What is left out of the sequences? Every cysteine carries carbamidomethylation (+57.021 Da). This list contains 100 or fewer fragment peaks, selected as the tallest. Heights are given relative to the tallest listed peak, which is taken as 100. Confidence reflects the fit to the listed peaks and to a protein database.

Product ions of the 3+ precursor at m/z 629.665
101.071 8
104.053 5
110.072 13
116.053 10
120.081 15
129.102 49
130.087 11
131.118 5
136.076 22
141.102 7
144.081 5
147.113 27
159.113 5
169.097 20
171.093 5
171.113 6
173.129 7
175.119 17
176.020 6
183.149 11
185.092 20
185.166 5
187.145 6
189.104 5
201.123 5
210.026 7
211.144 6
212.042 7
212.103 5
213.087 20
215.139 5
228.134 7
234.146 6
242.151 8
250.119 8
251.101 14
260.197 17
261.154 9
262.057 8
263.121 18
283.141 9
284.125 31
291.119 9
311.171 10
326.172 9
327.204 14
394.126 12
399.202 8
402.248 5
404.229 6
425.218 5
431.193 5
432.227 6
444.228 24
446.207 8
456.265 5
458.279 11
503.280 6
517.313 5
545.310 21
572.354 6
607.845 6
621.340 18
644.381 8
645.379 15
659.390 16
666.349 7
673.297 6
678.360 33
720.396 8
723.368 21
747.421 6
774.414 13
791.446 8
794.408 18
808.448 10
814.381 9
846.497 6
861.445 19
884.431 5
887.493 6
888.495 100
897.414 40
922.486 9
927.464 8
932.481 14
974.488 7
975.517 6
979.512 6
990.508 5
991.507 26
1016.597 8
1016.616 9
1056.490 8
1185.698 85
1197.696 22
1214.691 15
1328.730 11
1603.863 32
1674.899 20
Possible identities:
  DPAFQNPTKPIGPVYSR, 99%
Mods: none; Share of listed intensity explained: 37%; Backbone bonds with an ion: 12 of 16; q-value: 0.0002; Precursor neutral mass: 1885.973 Da; Stretches of unproven order: D1-P2, P7-T8, P13-V14, Y15-S16
Interpreted peaks: 888.495 = y8, 678.360 = y6, 1603.863 = y14, 284.125 = b3, 444.228 = int(PAFQ), 136.076 = Y immonium, 723.368 = b14-NH3++, 185.092 = a2, 1674.899 = y15, 213.087 = b2, 621.340 = y5, 175.119 = y1, 120.081 = F immonium, 1214.691 = y11, 327.204 = int(PTK), 774.414 = y7-NH3, 1328.730 = y12, 311.171 = y5++, 101.071 = Q immonium, 720.396 = y13-NH3++, 1016.597 = y9, 791.446 = y7, 673.297 = b6, 607.845 = y11++, 425.218 = y3, 431.193 = b4

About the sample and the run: Digestion enzyme: trypsin. Fragments with a clear isotope pattern were recalculated as singly charged ions.